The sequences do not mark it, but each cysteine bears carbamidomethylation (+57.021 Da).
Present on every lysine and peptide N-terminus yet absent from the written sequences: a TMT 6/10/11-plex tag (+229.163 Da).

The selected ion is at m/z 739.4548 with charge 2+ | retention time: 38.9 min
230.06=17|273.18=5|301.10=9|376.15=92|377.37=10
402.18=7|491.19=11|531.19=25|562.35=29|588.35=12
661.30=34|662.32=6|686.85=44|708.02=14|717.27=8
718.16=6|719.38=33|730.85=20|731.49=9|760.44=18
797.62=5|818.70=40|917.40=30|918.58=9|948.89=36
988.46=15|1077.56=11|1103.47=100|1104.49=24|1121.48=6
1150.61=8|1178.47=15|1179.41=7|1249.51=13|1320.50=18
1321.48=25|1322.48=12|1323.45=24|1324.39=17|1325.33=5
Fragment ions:
376.15  y1
301.10  a1
Suggested sequence: VVASSTGSALK
Probability: 0.60
Precursor neutral mass: 1476.895 Da

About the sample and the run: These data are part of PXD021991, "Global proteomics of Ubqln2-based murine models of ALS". Organisms in this study: Homo sapiens and Mus musculus. The sample: material: hippocampus; tmt channels: Ubqln2 knockout and wild type littermates mixed; method: TMT10-plex SPS-MS3, Orbitrap Fusion; fraction: 1. Digestion: trypsin. Precursors were fragmented using CID. The fragment scans are low resolution (about ±0.5 m/z).